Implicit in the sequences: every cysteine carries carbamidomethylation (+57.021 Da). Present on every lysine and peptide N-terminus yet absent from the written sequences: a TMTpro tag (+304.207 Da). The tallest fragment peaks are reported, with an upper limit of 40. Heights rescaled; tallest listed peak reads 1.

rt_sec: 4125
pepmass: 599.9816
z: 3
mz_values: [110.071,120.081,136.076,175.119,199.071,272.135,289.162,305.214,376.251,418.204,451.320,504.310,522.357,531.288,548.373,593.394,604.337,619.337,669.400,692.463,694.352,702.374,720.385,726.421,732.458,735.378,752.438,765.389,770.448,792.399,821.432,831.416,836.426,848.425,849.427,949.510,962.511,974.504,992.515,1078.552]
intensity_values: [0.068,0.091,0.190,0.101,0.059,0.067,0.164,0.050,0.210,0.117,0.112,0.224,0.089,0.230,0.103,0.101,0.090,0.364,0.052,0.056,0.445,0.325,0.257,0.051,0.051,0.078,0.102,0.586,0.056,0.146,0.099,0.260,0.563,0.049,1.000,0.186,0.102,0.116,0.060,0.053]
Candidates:
1. AQDTELAAYLENR (99%)
Modified residues: only the fixed ones; Explained intensity: 79%; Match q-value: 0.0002; Taxon: Rattus norvegicus; Order taken from the database: none
Identified fragments:
  175.119 y(1)
  289.162 y(2)
  418.204 y(3)
  531.288 y(4)
  694.352 y(5)
  765.389 y(6)
  836.426 y(7)
  949.510 y(8)
  1078.552 y(9)
  376.251 b(1)
  504.310 b(2)
  619.337 b(3)
  720.385 b(4)
  849.427 b(5)
  962.511 b(6)
  272.135 y(2)-17
  702.374 b(4)-18
  831.416 b(5)-18
  821.432 a(5)
  136.076 immonium Y
  305.214 whole tag

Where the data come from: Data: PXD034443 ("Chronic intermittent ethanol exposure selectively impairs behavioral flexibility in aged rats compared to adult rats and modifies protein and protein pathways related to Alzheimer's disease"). The origin of the sample is Rattus norvegicus. Experimental condition: material: hippocampus; time: young adult (8 weeks old at start); tmt mix: ethanol gavage and water gavage rats; fraction: 14. Protein digestion was performed with trypsin. The mass spectrometer used for acquisition was Q Exactive HF.